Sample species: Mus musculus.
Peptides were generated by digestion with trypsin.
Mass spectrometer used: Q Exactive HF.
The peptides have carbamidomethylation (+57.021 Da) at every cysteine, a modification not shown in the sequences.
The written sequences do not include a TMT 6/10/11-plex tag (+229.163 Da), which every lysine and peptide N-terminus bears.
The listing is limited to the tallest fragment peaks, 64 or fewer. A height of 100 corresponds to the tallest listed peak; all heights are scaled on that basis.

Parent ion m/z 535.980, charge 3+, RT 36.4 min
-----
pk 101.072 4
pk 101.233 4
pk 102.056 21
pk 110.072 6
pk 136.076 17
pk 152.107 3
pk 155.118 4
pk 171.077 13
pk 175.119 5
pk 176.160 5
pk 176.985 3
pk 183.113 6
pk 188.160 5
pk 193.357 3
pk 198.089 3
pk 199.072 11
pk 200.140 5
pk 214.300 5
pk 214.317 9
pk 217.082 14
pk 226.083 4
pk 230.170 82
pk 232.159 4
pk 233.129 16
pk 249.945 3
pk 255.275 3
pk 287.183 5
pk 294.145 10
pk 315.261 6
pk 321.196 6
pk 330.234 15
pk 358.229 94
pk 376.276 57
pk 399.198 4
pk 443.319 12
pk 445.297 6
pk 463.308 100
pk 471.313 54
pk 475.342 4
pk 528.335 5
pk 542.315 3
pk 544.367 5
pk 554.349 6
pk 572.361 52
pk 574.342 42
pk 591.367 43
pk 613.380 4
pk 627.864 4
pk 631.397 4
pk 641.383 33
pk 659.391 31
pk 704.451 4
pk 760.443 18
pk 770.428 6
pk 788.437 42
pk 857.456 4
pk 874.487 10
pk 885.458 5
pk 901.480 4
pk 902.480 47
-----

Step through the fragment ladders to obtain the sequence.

The precursor ion at m/z 535.980 carries charge 3+, so its neutral mass is 1604.918 Da.

y ladder (C-terminus first), start = water + proton (19.018):
y1 376.276: +357.258 = K(+229.16)
y2 463.308: +87.032 = S
y3 591.367: +128.059 = Q
y4 704.451: +113.084 = L/I
MH+ - last y ion: 901.47 = a stretch of undetermined residues

b series read N-terminus first; origin at a proton (1.007):
b1 358.229: +357.222 = Q with the terminal +229.16
b2 471.313: +113.084 = L/I
b3 572.361: +101.048 = T
b4 659.391: +87.030 = S
b5 788.437: +129.046 = E
b6 902.480: +114.043 = N

With a calculated mass of 1604.914 Da, QLTSENLQSK is the matched peptide. Note that the steps do not separate L from I.

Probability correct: 99%
Interpreted peaks:
| m/z | ion |
|---|---|
| 463.308 | y2 |
| 358.229 | b1 |
| 230.170 | cleaved tag |
| 376.276 | y1 |
| 471.313 | b2 |
| 572.361 | b3 |
| 902.480 | b6 |
| 591.367 | y3 |
| 788.437 | b5 |
| 574.342 | y3-NH3 |
| 641.383 | b4-H2O |
| 659.391 | b4 |
| 102.056 | Imm-E |
| 760.443 | a5 |
| 330.234 | a1 |
| 217.082 | internal SE |
| 443.319 | a2 |
| 199.072 | internal SE-H2O |
| 874.487 | a6 |
| 554.349 | b3-H2O |
| 445.297 | y2-H2O |
| 770.428 | b5-H2O |
| 885.458 | b6-NH3 |
| 544.367 | a3 |
| 287.183 | y3-H2O++ |
| 101.072 | Imm-Q |
| 232.159 | y2++ |
| 704.451 | y4 |
| 631.397 | a4 |